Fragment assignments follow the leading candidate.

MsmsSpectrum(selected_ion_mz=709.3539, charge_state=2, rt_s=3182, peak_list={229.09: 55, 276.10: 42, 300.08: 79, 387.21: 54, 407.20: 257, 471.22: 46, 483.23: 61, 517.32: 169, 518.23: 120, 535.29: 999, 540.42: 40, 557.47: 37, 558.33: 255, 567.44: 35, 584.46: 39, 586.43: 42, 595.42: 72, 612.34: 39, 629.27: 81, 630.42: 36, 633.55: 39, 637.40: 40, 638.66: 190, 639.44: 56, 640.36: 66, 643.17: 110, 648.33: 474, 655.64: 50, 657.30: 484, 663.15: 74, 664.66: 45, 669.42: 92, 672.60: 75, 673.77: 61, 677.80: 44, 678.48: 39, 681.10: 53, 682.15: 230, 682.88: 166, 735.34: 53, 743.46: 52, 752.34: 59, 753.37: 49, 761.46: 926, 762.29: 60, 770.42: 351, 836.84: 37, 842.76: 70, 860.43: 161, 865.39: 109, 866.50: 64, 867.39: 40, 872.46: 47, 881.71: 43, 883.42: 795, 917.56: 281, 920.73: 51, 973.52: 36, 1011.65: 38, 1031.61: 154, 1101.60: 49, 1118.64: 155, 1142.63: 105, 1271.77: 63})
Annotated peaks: [(229.09, "b2"), (276.10, "y2"), (300.08, "b3"), (387.21, "b4"), (407.20, "y3"), (483.23, "b5-18"), (517.32, "y4-18"), (535.29, "y4"), (558.33, "b6"), (595.42, "y11^2+"), (629.27, "a7"), (640.36, "b7-17"), (648.33, "y5"), (657.30, "b7"), (743.46, "y6-18"), (752.34, "b8-18"), (761.46, "y6"), (762.29, "y6 iso1"), (770.42, "b8"), (860.43, "y7"), (865.39, "b9-18"), (883.42, "b9"), (917.56, "y8"), (1011.65, "b10"), (1031.61, "y9"), (1101.60, "y10-17"), (1118.64, "y10"), (1142.63, "b11"), (1271.77, "b12")]
Peptide candidates:
* [Formyl]-EAASNGVLIQMEK - high, 90%
Molecular formula: C59H100N16O22S
Error: +1.0 ppm
Matched intensity: 74%
Bond coverage: 11 of 12
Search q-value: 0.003

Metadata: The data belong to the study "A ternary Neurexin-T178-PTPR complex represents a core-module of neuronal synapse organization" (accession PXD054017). The study's record names Mus musculus and Rattus norvegicus. Sample conditions: material: brain membrane fraction; genotype: HA-CBLN1 knock-in; treatment: affinity purification with anti-HA-CBLN1; method: Orbitrap Elite, CID top10. Cleavage enzyme: trypsin. The fragment scans are low resolution (about ±0.5 m/z).